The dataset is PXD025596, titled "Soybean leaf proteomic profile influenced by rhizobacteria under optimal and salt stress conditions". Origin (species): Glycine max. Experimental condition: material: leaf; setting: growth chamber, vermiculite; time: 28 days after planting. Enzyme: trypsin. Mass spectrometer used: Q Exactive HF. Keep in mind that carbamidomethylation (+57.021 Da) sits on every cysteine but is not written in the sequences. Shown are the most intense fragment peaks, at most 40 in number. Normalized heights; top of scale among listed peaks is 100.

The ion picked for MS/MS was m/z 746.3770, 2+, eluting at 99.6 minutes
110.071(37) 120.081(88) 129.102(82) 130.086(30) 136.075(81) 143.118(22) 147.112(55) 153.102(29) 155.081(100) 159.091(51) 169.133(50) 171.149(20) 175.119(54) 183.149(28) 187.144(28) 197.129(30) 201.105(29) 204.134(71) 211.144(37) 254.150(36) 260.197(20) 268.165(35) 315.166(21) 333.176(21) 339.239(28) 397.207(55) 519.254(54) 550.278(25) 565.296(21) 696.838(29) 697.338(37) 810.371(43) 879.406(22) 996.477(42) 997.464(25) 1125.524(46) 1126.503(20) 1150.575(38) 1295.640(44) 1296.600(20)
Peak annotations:
147.11  y1
204.13  y2
333.18  y3
519.25  y4
810.37  y6
996.48  y8
1125.52  y9
1295.64  y11
696.84  y12^2
197.13  b2
254.15  b3
129.10  y1-H2O
130.09  y1-NH3
315.17  y3-H2O
565.30  b6-H2O
169.13  a2
155.08  PG internal
268.17  PGI internal
397.21  PGIE internal
136.08  imm. Y
159.09  imm. W
697.34  y12^2+i
Shortlist: {"VPGIESVYQWEGK": 0.99}
Formula: C69H102N16O21
Calculated mass: 1490.7405 Da
Mass error: -0.7 ppm
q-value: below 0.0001
Observed mass: 1490.739 Da
Order not shown by the fragments: S6-V7, Y8-Q9